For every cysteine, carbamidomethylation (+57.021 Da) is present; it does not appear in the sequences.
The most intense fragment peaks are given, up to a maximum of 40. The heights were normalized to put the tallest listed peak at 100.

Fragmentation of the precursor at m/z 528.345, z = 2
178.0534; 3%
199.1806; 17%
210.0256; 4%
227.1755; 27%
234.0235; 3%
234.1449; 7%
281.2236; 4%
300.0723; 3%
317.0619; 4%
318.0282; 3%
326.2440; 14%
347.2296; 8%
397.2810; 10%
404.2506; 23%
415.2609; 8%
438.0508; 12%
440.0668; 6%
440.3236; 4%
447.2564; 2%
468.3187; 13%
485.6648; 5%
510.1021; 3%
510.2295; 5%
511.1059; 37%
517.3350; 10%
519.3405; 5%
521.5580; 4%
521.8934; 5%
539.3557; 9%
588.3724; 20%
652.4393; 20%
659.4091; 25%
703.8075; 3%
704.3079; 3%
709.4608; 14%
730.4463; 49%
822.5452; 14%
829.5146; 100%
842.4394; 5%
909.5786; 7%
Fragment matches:
  829.51 y9
  730.45 y8
  227.18 b2
  659.41 y7
  404.25 y4
  588.37 y6
  652.44 b7
  199.18 a2
  822.55 b9
  709.46 b8
  326.24 b3
  468.32 b5
  517.34 y5
  397.28 b4
  539.36 b6
  415.26 y9++
  347.23 y3
  234.14 y2
  909.58 b10
  519.34 precursor-H2O++
  440.32 a5
Candidate: LLVAAAIGISK (99%)
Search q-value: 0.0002; Species: Staphylococcus aureus

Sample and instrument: Material from Staphylococcus aureus was analysed. Sample conditions: strain: USA300 JE2; material: cells; medium: tryptic soy agar with 100 mM MgCl2; time: 24 h growth; extract: streptavidin enrichment of probe-labelled proteins. The digestion used trypsin. How were the spectra acquired? On LTQ Orbitrap, using CID.